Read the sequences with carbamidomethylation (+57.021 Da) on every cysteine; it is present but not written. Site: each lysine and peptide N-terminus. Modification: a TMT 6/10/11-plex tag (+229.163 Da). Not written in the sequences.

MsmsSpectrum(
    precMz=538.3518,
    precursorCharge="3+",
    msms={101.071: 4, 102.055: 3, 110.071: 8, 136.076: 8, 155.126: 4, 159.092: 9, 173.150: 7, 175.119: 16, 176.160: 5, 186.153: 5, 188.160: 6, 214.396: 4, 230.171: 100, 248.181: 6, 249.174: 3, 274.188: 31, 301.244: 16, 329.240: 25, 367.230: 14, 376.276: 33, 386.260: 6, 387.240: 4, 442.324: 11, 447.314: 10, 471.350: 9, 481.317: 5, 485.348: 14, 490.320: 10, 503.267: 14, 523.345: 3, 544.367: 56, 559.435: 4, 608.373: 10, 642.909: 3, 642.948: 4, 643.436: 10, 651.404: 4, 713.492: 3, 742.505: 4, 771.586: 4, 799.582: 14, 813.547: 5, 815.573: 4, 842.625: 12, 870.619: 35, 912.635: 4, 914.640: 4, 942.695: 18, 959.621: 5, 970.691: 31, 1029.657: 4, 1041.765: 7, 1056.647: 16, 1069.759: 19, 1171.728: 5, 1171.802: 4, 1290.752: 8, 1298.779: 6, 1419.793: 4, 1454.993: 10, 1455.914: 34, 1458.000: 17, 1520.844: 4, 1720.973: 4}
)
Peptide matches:
1) VIYKQFK (prob. 90%)
Chemical formula: C70[13C]12H132N13[15N]3O16
Calculated monoisotopic mass: 1612.0321 Da
Mass error: +0.9 ppm
Explained intensity: 28%
Bonds covered: 5 of 6
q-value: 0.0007
Species: Homo sapiens
Observed mass: 1612.034 Da
Labelled peaks:
- 101.071: Imm-Q
- 136.076: Imm-Y
- 230.171: whole tag
- 301.244: a1
- 329.240: b1
- 376.276: y1
- 442.324: b2
- 523.345: y2
- 642.909: y6++
- 651.404: y3
- 1171.728: y5

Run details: Organism: Homo sapiens. Experimental condition: strain: iPSC line with NKX2-1 GFP and SFTPC tdTomato reporters; material: iPSC-derived alveolar epithelial type 2 cells; genotype: doxycycline-inducible KRAS G12D in AAVS1; extract: whole proteome; tmt mix: doxycycline vs vehicle. Digestion enzyme: trypsin. Instrument: Q Exactive HF-X. These are deconvoluted peaks, so an ion of higher charge, the precursor included, can appear at its 1+ m/z.